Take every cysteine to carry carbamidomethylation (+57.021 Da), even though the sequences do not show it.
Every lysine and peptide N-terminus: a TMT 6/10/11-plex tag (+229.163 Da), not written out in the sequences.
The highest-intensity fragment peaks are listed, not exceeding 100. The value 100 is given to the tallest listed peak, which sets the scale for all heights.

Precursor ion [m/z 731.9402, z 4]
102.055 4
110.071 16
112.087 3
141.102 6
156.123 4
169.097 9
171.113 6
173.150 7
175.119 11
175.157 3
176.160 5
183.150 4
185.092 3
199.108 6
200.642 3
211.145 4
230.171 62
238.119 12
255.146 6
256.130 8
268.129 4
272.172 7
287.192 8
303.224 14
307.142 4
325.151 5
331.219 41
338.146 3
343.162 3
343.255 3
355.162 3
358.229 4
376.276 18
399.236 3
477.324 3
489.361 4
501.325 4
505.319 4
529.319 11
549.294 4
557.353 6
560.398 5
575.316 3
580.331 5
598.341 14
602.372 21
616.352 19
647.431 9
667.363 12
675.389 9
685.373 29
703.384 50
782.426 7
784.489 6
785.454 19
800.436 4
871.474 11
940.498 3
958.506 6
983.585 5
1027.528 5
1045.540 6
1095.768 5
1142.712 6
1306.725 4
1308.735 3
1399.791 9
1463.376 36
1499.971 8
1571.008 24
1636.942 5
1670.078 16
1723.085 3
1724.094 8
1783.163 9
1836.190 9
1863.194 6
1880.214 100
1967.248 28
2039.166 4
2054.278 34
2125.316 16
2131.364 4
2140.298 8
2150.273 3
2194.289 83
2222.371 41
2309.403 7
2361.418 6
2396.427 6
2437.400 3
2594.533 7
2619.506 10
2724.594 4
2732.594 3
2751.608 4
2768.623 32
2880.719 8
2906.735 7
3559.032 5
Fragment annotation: {"175.12": "y1", "272.17": "y2", "575.32": "y5", "785.45": "y7", "1142.71": "y8", "1499.97": "y9", "1571.01": "y10", "1670.08": "y11", "1783.16": "y12", "1880.21": "y13", "1967.25": "y14", "2054.28": "y15", "2125.32": "y16", "2222.37": "y17", "2309.40": "y18", "2396.43": "y19", "2594.53": "y21", "331.22": "b1", "529.32": "b3", "616.35": "b4", "703.38": "b5", "800.44": "b6", "871.47": "b7", "958.51": "b8", "1045.54": "b9", "2140.30": "b15", "255.15": "y2-NH3", "1863.19": "y13-NH3", "598.34": "b4-H2O", "685.37": "b5-H2O", "782.43": "b6-H2O", "940.50": "b8-H2O", "1027.53": "b9-H2O", "303.22": "a1", "501.33": "a3", "675.39": "a5", "141.10": "int PA-CO", "169.10": "int PA", "171.11": "int VA", "183.15": "int PL-CO", "185.09": "int SP", "199.11": "int PT", "211.15": "int PL", "238.12": "int SPA-H2O", "256.13": "int SPA", "343.16": "int SSPA", "1095.77": "int PLVAKK", "112.09": "imm(R-NH3)", "230.17": "intact tag"}
Match: TPTSSPASSPLVAKKPLTTTPR, very strong, 99%
Mods: only the fixed ones | Elemental formula: C122[13C]12H229N30[15N]3O38 | Theoretical neutral mass: 2923.7315 Da | Mass error: +0.1 ppm | Protein: Ribosomal RNA processing protein 1 homolog B (RRP1B, Q14684) | Organism: Homo sapiens | Residues whose order the peaks leave open: P2-T3, P16-L17

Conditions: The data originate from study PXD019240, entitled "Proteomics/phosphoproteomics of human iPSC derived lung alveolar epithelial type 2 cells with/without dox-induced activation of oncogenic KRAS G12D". The sample under study is from Homo sapiens. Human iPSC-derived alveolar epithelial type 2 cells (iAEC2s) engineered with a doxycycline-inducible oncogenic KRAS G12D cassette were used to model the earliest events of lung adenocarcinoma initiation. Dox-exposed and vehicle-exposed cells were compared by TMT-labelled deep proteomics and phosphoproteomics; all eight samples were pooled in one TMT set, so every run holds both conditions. Conditions of this sample: strain: iPSC line with NKX2-1 GFP and SFTPC tdTomato reporters; material: iPSC-derived alveolar epithelial type 2 cells; genotype: doxycycline-inducible KRAS G12D in AAVS1; extract: whole proteome; tmt mix: doxycycline vs vehicle. Cleaved with trypsin. Data were collected on Q Exactive HF-X. Multiply charged fragments may be listed at their singly charged m/z, since the data were charge-deconvoluted.